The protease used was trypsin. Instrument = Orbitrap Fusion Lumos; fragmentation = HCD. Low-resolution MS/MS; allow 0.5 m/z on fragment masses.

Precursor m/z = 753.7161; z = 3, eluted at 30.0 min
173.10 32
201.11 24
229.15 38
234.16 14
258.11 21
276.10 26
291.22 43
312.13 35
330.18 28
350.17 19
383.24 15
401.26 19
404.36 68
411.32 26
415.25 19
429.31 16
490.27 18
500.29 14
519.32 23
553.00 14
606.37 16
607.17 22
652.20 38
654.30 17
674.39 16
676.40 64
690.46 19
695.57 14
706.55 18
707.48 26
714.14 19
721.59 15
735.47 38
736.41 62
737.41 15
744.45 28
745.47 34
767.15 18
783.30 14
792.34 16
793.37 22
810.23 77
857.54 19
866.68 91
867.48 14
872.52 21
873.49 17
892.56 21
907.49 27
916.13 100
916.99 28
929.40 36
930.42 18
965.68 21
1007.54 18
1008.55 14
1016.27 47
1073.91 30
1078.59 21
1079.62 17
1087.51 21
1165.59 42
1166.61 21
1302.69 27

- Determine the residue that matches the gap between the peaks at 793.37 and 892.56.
  The gap comes to 99.19. The residue that fits is valine (V), residue mass 99.07.

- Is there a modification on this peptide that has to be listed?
  No modification to report.

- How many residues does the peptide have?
  21 residues in total.

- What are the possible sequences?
  IDTVVISTQHSADVSSETIEK
Estimated confidence: 99%

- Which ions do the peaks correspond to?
  * 276.10 = y2
* 490.27 = y4
* 793.37 = y7
* 892.56 = y8
* 1007.54 = y9
* 1078.59 = y10
* 1165.59 = y11
* 1302.69 = y12
* 652.20 = y12++
* 810.23 = y15++
* 866.68 = y16++
* 916.13 = y17++
* 965.68 = y18++
* 1016.27 = y19++
* 1073.91 = y20++
* 229.15 = b2
* 330.18 = b3
* 429.31 = b4
* 857.54 = y16-H2O++
* 312.13 = b3-H2O
* 411.32 = b4-H2O
* 201.11 = a2
* 401.26 = a4
* 500.29 = a5
* 1008.55 = y9 isotope
* 1079.62 = y10 isotope
* 1166.61 = y11 isotope

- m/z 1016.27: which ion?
  The annotation at m/z 1016.27 is y19++, which stands for the last 19 residues (TVVISTQHSADVSSETIEK), charge 2+.

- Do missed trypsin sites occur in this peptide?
  No missed cleavages.

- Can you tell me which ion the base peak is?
  The m/z 916.13 peak is y17++, meaning the last 17 residues (VISTQHSADVSSETIEK), charge 2+.